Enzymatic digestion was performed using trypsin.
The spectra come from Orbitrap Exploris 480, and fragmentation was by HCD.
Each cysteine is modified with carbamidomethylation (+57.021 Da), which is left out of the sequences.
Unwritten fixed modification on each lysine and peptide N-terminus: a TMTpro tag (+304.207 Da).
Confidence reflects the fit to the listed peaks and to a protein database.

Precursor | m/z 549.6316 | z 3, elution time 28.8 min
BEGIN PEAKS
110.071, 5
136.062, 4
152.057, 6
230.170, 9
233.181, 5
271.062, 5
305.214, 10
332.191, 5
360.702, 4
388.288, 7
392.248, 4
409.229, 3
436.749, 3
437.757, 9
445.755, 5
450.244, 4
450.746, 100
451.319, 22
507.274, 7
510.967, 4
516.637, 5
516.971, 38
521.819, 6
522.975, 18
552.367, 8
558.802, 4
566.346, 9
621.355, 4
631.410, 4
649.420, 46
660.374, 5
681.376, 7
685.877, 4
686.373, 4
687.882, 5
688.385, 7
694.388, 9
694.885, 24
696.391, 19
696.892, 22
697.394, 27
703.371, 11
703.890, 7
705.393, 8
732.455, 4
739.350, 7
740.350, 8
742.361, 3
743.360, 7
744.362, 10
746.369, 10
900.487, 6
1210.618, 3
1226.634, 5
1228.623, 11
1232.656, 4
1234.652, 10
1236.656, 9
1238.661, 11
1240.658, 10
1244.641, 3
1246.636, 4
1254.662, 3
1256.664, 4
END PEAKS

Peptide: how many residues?
The peptide is 9 residues long.

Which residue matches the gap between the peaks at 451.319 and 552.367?
The gap comes to 101.048. The residue that fits is threonine (T), residue mass 101.048.

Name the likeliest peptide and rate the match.
1. SDRGPT[Phospho]PTK (0.99)

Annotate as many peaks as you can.
- 305.214: tag ion
- 332.191: b3²⁺
- 360.702: b4²⁺
- 392.248: b1
- 409.229: b5²⁺
- 450.746: b6-H3PO4²⁺
- 451.319: y1
- 507.274: b2
- 516.971: precursor-H3PO4³⁺
- 521.819: y7-H3PO4²⁺
- 552.367: y2
- 631.410: y3-H2O
- 649.420: y3
- 703.371: b4-NH3
- 732.455: y4-H3PO4
- 900.487: b6-H3PO4